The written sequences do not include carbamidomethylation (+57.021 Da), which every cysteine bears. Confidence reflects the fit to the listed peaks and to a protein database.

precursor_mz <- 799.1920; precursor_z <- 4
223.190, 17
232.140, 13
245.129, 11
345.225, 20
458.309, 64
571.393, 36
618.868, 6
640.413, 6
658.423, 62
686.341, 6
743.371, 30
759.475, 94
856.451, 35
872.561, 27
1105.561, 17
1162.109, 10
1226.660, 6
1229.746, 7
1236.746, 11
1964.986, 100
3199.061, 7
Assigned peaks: 232.140 -> y2+ +GR | 345.225 -> y3+ +L | 458.309 -> y4+ +L | 571.393 -> y5+ +L | 658.423 -> y6+ +S | 759.475 -> y7+ +T | 872.561 -> y8+ +L | 1229.746 -> y11+ +PFL | 686.341 -> b6+ | 743.371 -> b7+ +G | 856.451 -> b8+ +I | 1964.986 -> b18+ | 640.413 -> y6-H2O+ | 245.129 -> internal PF
Best candidate: RELTADGIECTLAVNHLAPFLLTSLLLGR
Chance of being right: 90%
Molecular formula: C142H237N39O42S
Bond coverage: 11 of 28
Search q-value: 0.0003
Species: Nitrososphaera viennensis

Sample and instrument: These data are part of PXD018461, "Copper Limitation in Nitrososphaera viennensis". Sampled organism(s): Nitrososphaera viennensis EN76. Conditions of this sample: strain: EN76; material: cells; treatment: copper limitation (TETA chelator); time: 13 days; extract: TRIzol protein extract. The proteins were cleaved with trypsin. The experiment used Q Exactive Plus as its mass spectrometer. Fragments with a clear isotope pattern were recalculated as singly charged ions.